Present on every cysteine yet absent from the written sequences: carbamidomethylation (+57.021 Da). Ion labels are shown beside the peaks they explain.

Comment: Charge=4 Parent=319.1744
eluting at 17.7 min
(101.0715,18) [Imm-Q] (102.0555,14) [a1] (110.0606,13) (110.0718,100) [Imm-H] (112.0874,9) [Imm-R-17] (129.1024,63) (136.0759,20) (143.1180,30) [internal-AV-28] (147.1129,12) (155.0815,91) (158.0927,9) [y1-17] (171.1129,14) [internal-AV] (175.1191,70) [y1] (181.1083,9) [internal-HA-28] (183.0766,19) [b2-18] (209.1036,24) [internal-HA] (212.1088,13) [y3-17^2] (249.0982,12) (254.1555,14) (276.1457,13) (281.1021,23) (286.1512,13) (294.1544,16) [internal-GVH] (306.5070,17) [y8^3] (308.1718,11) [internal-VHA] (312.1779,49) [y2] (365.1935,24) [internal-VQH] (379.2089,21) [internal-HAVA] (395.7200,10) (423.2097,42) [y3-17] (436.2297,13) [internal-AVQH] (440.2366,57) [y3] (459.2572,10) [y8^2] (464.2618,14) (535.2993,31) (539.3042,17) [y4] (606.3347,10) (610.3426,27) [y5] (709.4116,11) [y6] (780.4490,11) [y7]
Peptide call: EAGVHAVAVQHR, 99%
Mods: none; Chemical formula: C54H88N20O16; Precursor mass error: -0.2 ppm; Matched intensity: 66%; Backbone bonds with an ion: 8 of 11; Observed mass: 1272.668 Da; Residues the ladder does not order: E1-V4

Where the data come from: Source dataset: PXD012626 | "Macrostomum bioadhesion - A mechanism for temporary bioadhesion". The analysed material came from Macrostomum lignano. Sample conditions: strain: DV1. The protease used was trypsin. Instrument: Q Exactive, HCD.